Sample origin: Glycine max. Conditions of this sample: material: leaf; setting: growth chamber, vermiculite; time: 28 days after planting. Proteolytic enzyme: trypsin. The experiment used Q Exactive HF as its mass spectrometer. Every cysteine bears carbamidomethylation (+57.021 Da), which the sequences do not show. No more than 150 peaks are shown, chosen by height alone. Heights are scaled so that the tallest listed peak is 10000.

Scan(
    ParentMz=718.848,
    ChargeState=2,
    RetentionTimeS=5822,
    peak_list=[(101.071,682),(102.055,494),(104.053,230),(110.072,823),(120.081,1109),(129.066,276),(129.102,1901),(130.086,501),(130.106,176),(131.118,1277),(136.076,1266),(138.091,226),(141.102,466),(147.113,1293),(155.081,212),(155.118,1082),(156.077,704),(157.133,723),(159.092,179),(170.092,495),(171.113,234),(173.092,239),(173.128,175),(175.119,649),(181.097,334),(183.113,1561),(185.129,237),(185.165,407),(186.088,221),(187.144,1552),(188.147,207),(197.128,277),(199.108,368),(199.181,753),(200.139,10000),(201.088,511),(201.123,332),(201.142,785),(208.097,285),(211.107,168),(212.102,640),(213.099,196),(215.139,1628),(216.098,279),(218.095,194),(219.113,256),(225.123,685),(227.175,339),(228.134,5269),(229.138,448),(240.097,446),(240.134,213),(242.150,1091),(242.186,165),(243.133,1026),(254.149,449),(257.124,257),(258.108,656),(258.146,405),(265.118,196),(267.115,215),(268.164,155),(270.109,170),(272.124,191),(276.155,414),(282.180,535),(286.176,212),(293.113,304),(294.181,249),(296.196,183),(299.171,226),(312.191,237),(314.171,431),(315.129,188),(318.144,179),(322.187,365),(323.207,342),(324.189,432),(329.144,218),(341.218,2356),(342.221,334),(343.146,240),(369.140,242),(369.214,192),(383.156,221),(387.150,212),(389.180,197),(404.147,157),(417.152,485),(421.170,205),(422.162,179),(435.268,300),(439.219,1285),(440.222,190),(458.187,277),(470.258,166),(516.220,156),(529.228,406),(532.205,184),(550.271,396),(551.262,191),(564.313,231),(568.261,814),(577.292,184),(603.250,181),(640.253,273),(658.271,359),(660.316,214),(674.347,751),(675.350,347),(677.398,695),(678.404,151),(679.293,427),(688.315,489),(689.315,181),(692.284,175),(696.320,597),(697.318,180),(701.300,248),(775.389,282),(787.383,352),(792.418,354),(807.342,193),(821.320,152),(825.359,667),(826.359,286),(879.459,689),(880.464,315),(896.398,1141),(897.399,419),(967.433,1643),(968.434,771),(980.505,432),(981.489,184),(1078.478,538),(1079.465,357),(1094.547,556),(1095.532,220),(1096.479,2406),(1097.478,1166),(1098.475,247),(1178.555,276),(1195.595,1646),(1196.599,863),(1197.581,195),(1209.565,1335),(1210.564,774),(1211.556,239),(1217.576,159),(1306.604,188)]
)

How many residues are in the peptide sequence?
The peptide has 12 residues.

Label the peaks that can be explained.
y1 +K 147.113
y2 +E 276.155
y3 +Y 439.219
y4 +E 568.261
y5 +Q 696.320
y6 +E 825.359
y7 +A 896.398
y8 +A 967.433
y9 +E 1096.479
y10 +I 1209.565
b2 +NL 228.134
b3 +I 341.218
b4 +E 470.258
y1-H2O 129.102
y1-NH3 130.086
y2-H2O 258.146
y5-NH3 679.293
y9-H2O 1078.478
b2-NH3 211.107
b3-H2O 323.207
b3-NH3 324.189
a2 200.139
internal-EA-CO 173.092
internal-LI-CO 199.181
internal-EA 201.088
internal-IE-CO 215.139
internal-IE-H2O 225.123
internal-LI 227.175
internal-EQ-H2O 240.097
internal-IE 243.133
internal-EQ 258.108
internal-EY-CO 265.118
internal-EAA 272.124
internal-EY 293.113
internal-IEA 314.171
internal-AEQ 329.144
internal-EQE-H2O 369.140
internal-EQE 387.150
internal-QEY 421.170
internal-AEQE 458.187
immonium Q 101.071
immonium E 102.055
immonium Y 136.076
y1-H2O M+1 130.106
a2 M+1 201.142
b2 M+1 229.138
b3 M+1 342.221
y3 M+1 440.222
y5 M+1 697.318
y6 M+1 826.359
y7 M+1 897.399
y8 M+1 968.434
y9 M+1 1097.478
y9 M+2 1098.475
y10 M+1 1210.564

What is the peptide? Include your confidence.
- NLIEAAEQEYEK, confident, 99%
Probably mixed in: LQTNTSDLEIFR [z=2] - y1 175.119, b2 242.150, y2 322.187, y3 435.268, y4 564.313, y5 677.398, y7 879.459, y8 980.505, y9 1094.547, y10 1195.595